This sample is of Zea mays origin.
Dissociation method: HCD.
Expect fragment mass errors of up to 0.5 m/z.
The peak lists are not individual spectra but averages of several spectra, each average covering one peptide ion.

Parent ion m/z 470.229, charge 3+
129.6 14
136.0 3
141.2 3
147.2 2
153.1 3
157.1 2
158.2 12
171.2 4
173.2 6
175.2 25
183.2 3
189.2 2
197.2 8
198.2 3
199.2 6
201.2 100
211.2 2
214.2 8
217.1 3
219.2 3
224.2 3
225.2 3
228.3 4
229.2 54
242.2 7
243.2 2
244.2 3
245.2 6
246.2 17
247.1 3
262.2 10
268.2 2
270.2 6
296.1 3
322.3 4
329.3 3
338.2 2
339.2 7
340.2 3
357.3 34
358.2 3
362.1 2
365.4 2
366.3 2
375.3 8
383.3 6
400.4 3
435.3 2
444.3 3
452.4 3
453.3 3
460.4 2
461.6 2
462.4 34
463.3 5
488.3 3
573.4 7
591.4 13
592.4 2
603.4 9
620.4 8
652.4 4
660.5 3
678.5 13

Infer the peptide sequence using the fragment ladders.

Converting the precursor at m/z 470.229 (3+) to neutral mass gives 1407.665 Da.

Starting from water plus a proton (19.018), the y series reads from the C-terminus:
y1 175.2: +156.2 = R
y2 262.2: +87.0 = S
y3 375.3: +113.1 = L/I
y4 462.4: +87.1 = S
y5 591.4: +129.0 = E
y6 678.5: +87.1 = S
MH+ minus the last y ion: 730.2 = a gap that this step does not resolve

Start at 1.007 (a proton) and follow the b series from the N-terminus:
b2 242.2: +241.2 = a gap that could be K/Q + L/I
b3 357.3: +115.1 = D
b4 488.3: +131.0 = M
b5 603.4: +115.1 = D

From b 603.4, y 678.5 and the neutral mass: 127.8 = K/Q

The steps fix <241.2>DMD(K/Q)SESLSR, where a mass stands for residues that they leave open. Read L as L or I.

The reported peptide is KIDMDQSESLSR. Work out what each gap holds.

- KI: calculated 241.179, observed 241.2
The peptide's calculated mass is 1407.666 Da.

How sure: 0.99
Peak assignments: 175.2 y1; 262.2 y2; 375.3 y3; 462.4 y4; 591.4 y5; 678.5 y6; 242.2 b2; 357.3 b3; 488.3 b4; 603.4 b5; 158.2 y1-NH3; 444.3 y4-H2O; 573.4 y5-H2O; 224.2 b2-H2O; 225.2 b2-NH3; 214.2 a2; 329.3 a3; 358.2 b3 13C; 463.3 y4 13C; 592.4 y5 13C